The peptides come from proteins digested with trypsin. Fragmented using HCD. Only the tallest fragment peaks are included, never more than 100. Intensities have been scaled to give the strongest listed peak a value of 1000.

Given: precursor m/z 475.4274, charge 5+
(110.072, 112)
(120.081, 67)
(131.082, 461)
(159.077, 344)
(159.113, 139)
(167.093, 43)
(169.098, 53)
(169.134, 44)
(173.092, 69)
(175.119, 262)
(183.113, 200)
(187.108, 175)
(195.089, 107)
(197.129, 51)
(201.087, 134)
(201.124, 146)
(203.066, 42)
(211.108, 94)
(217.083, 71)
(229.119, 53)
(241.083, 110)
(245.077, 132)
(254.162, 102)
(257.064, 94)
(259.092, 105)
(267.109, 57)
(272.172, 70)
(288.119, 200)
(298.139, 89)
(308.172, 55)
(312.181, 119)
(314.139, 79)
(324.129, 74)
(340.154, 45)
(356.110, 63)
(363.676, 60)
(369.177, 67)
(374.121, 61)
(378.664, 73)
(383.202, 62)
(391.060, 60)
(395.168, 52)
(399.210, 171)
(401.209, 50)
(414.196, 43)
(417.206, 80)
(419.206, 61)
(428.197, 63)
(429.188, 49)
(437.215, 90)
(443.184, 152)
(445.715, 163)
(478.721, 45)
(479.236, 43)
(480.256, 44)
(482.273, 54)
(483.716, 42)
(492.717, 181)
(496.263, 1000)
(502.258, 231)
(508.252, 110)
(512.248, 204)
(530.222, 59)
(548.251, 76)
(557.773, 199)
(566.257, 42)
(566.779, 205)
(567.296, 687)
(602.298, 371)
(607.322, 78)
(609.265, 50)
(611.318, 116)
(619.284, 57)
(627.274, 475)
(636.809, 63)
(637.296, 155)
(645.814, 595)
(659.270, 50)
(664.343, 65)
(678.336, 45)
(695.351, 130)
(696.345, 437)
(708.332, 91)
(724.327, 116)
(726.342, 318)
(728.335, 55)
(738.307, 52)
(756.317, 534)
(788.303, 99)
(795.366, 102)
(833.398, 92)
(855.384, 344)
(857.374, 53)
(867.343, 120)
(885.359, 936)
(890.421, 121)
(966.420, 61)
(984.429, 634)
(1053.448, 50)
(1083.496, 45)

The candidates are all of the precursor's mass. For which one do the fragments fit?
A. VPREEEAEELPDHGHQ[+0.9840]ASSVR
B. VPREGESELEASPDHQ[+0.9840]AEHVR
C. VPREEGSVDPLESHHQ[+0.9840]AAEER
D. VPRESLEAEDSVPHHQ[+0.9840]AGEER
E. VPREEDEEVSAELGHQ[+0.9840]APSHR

Selected: E, VPREEDEEVSAELGHQ[+0.9840]APSHR.

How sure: 0.99
Fragment ions:
175.119	y1 +R
312.181	y2 +H
399.210	y3 +S
496.263	y4 +P
567.296	y5 +A
696.345	y6 +Q[+0.9840]
833.398	y7 +H
417.206	y7^2+
890.421	y8 +G
445.715	y8^2+
502.258	y9^2+ +L
566.779	y10^2+ +E
602.298	y11^2+ +A
645.814	y12^2+ +S
695.351	y13^2+ +V
197.129	b2 +VP
482.273	b4 +RE
611.318	b5 +E
726.342	b6 +D
363.676	b6^2+
855.384	b7 +E
428.197	b7^2+
984.429	b8 +E
492.717	b8^2+
1083.496	b9 +V
479.236	y4-NH3
678.336	y6-H2O
557.773	y10-H2O^2+
636.809	y12-H2O^2+
637.296	y12-NH3^2+
708.332	b6-H2O
966.420	b8-H2O
483.716	b8-H2O^2+
169.134	a2
131.082	internal SA-CO
159.077	internal SA
159.113	internal VS-CO
167.093	internal GH-CO
169.098	internal AP
173.092	internal AE-CO
187.108	internal VS
195.089	internal GH
201.087	internal AE
201.124	internal EV-CO
211.108	internal EV-H2O
217.083	internal ED-CO
229.119	internal EV
241.083	internal EE-H2O
245.077	internal ED
254.162	internal PR
259.092	internal EE
267.109	internal HQ[+0.9840]
288.119	internal SAE
298.139	internal Q[+0.9840]AP
308.172	internal LGH
324.129	internal GHQ[+0.9840]
356.110	internal EED-H2O
374.121	internal EED
383.202	internal PRE
395.168	internal GHQ[+0.9840]A
437.215	internal ELGH
512.248	internal PREE
530.222	internal REED
627.274	internal PREED
756.317	internal PREEDE
110.072	H immonium